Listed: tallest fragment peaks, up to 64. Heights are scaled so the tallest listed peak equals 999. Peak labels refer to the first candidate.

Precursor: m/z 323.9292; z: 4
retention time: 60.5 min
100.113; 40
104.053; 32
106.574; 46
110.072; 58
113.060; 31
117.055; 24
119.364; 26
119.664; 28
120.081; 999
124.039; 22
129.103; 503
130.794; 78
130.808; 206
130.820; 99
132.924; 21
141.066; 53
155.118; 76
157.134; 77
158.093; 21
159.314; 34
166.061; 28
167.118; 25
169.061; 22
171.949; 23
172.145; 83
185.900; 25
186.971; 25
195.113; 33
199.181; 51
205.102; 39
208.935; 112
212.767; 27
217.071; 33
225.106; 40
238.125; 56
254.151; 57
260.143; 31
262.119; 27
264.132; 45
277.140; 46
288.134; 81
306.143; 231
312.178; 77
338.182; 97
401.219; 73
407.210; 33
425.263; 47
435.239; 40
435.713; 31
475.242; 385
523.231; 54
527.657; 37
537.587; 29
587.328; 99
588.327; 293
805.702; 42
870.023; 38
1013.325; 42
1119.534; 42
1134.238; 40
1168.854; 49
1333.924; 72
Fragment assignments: immonium F at 120.081; y3 at 475.242; y4 at 588.327; y2 at 338.182; b5-NH3(2+) at 288.134; b7-NH3(2+) at 401.219; immonium H at 110.072; y3(2+) at 238.125; y7-NH3(2+) at 435.239; b3 at 407.210; immonium M at 104.053; b2 at 260.143; int. FN at 262.119
Putative peptide: KMFNALIHRY - almost certain
Error: +1.3 ppm | Bonds covered: 5 of 9 | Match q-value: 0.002 | Precursor neutral mass: 1291.688 Da

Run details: The sample comes from Homo sapiens. Measurement was carried out with no protease digestion. MS used: Q Exactive HF.